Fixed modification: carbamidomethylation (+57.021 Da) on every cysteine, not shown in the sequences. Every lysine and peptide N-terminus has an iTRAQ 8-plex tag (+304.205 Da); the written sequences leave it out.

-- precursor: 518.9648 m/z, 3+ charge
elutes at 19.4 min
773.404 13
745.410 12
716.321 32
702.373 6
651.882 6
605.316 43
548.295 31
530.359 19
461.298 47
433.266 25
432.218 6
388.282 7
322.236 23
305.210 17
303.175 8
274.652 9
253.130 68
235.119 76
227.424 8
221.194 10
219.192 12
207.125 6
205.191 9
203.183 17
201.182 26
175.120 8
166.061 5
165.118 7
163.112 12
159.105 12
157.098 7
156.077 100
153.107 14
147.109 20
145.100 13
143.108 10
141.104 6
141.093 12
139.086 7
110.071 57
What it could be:
- QDGPAPKPH | 0.99
Modified residues: only the fixed ones
Monoisotopic mass: 1553.8775 Da
Mass error: -3.2 ppm
Share of listed intensity explained: 58%
Backbone bonds with an ion: 7 of 8
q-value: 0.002
Precursor neutral mass: 1553.873 Da
Peptide ends: one end was not made by the enzyme
Interpreted peaks:
156.08: y1
253.13: y2
433.27: b1
548.30: b2
605.32: b3
702.37: b4
773.40: b5
651.88: b7++
235.12: y2-H2O
745.41: a5
530.36: internal PK
110.07: imm(H)
305.21: cleaved tag

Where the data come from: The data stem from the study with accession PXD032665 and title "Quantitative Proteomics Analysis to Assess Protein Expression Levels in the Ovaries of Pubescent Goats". Organism: Capra hircus. Sample details: strain: Anhui white goat; material: ovary; itraq mix: prepubertal and pubertal ovaries. Digestion: trypsin. MS/MS acquired on Q Exactive HF.